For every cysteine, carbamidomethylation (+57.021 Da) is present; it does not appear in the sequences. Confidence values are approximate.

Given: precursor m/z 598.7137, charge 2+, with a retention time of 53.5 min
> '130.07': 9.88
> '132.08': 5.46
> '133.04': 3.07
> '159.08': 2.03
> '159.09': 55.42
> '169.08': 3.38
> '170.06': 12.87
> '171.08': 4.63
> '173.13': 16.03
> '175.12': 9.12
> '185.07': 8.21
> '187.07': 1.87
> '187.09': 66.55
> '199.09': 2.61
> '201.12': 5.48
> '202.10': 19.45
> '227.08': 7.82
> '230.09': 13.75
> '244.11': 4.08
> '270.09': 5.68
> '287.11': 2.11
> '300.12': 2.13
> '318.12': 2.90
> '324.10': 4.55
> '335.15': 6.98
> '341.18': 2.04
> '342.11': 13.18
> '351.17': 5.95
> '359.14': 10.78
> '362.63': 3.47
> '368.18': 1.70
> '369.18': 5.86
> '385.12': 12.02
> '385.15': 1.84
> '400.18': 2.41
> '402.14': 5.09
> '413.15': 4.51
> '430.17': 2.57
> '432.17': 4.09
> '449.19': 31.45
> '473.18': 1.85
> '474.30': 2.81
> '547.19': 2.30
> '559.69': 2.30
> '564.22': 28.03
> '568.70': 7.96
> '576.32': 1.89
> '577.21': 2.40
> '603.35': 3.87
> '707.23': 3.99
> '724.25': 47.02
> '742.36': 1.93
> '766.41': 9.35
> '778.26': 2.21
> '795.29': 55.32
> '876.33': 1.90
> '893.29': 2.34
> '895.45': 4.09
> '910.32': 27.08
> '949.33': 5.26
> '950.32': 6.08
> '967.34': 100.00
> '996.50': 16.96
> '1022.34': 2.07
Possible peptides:
- [Carbamyl]-WGDACDNCR | 0.80
Identified fragments:
133.04,imm. C(cam)
159.08,DA-CO internal
159.09,imm. W
175.12,y1
187.07,DA internal
202.10,a1
230.09,b1
287.11,b2
318.12,y2-NH3
335.15,y2
362.63,y5++
402.14,b3
432.17,y3-NH3
449.19,y3
473.18,b4
547.19,y4-NH3
564.22,y4
707.23,y5-NH3
724.25,y5
778.26,y6-NH3
795.29,y6
893.29,y7-NH3
910.32,y7
949.33,y8-H2O
950.32,y8-NH3
967.34,y8

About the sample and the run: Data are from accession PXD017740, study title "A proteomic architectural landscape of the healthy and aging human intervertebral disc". Taxonomy: Homo sapiens. Sample details: material: intervertebral disc; extract: 4M guanidine hydrochloride extract, tryptic peptides; fraction: high pH reversed-phase fraction 2. The protein sample was treated with trypsin for digestion. Acquisition: HCD on Orbitrap Fusion Lumos.